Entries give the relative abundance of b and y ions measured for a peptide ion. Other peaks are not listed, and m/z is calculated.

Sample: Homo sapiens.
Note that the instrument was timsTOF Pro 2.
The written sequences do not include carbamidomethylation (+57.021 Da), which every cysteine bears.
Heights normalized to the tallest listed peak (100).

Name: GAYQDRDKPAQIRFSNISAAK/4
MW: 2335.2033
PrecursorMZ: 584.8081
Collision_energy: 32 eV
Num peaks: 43
218.150 16 y2
289.187 21 y3
292.129 24 b3
376.219 26 y4
419.227 12 y8^2
420.188 13 b4
467.723 22 b8^2
489.303 11 y5
497.277 16 y9^2
516.249 19 b9^2
535.215 12 b5
551.767 14 b10^2
553.819 28 y10^2
603.346 11 y6
615.797 14 b11^2
617.849 44 y11^2
653.367 34 y12^2
672.339 16 b12^2
690.378 19 y7
691.316 26 b6
701.894 100 y13^2
750.389 10 b13^2
765.941 16 y14^2
806.343 33 b7
823.455 3 y15^2
823.924 3 b14^2
837.446 11 y8
867.440 12 b15^2
901.505 12 y16^2
924.461 15 b16^2
934.438 27 b8
959.019 22 y17^2
981.003 13 b17^2
993.548 3 y9
1023.048 13 y18^2
1024.519 16 b18^2
1060.038 17 b19^2
1102.528 7 b10
1104.580 11 y19^2
1106.632 9 y10
1234.690 9 y11
1305.727 6 y12
1402.780 5 y13

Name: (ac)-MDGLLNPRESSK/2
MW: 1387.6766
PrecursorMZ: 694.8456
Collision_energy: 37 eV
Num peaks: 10
346.107 71 b3
459.191 72 b4
572.275 61 b5
606.321 49 y5
703.373 100 y6
817.416 51 y7
930.500 42 y8
1068.514 43 b9
1155.546 20 b10
1215.633 6 y11

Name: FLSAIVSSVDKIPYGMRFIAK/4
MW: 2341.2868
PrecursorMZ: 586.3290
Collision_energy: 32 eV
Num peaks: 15
348.192 89 b3
478.302 42 y4
541.794 64 y9^2
598.336 100 y10^2
662.384 62 y11^2
719.897 53 y12^2
769.432 71 y13^2
812.948 63 y14^2
822.465 76 y7
856.464 64 y15^2
905.998 78 y16^2
962.540 59 y17^2
998.058 70 y18^2
1082.582 85 y9
1195.666 15 y10

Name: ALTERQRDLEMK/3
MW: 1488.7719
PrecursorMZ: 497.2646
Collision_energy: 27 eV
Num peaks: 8
485.757 91 b8^2
538.287 100 y8^2
542.299 77 b9^2
602.809 72 y9^2
606.820 92 b10^2
653.333 52 y10^2
672.340 60 b11^2
699.378 39 b6

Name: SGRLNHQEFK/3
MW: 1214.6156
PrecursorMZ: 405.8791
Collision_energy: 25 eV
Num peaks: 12
333.178 92 b6^2
344.674 64 y5^2
397.207 63 b7^2
458.238 37 y7^2
461.728 55 b8^2
528.289 100 b5
535.262 54 b9^2
551.282 35 y4
665.348 34 b6
688.341 36 y5
793.406 30 b7
922.449 24 b8